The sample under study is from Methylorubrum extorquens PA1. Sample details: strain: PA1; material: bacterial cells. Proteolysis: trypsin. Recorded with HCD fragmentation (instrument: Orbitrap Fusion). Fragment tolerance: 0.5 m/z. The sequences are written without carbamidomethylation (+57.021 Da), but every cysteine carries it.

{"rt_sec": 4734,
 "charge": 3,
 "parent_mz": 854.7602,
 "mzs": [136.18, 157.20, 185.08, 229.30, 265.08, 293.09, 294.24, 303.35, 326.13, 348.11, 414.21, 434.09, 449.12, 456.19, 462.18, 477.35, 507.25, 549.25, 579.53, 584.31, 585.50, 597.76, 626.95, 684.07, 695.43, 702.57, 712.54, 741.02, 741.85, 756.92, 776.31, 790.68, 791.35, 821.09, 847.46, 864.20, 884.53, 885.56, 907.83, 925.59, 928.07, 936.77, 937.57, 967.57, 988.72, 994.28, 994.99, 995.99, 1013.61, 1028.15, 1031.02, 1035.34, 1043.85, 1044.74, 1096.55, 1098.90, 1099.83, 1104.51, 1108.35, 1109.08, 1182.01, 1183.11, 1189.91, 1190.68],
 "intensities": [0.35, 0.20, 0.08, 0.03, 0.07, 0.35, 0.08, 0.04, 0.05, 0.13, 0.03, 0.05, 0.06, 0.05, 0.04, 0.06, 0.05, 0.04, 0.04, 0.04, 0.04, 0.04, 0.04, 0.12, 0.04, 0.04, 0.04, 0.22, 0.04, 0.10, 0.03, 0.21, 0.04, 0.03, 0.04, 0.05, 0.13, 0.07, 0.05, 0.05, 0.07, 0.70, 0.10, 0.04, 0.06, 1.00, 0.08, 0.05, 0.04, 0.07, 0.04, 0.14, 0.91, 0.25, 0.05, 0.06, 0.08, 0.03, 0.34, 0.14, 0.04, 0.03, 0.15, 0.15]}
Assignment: ALYEVDYEVNNRPDWIEIPAR (firm, 99%)
Modifications: none | Formula: C116H172N30O36 | Calculated mass: 2561.2551 Da | Precursor error: +1.5 ppm | Matched intensity: 66% | Cleavages seen: 13 of 20 | Source protein: Maltokinase (treS, A0A1S1P8L9) | Residues: 1052-1072 | Stretches of unproven order: A1-L2, Y7-E8, P13-D14, W15-I16, I18-R21
Annotation:
| m/z | ion |
|---|---|
| 136.18 | imm Y |
| 157.20 | a2 or y1-H2O |
| 185.08 | b2 |
| 293.09 | y5 2+ |
| 326.13 | y3-NH3 |
| 348.11 | b3 |
| 456.19 | y4 |
| 477.35 | b4 |
| 626.95 | y10 2+ |
| 684.07 | y11 2+ |
| 741.02 | y12 2+ |
| 790.68 | y13 2+ |
| 884.53 | y7 |
| 885.56 | y7 isotope |
| 936.77 | y15 2+ |
| 994.28 | y16 2+ |
| 1043.85 | y17 2+ |
| 1096.55 | y9 |
| 1108.35 | y18 2+ |
| 1189.91 | y19 2+ |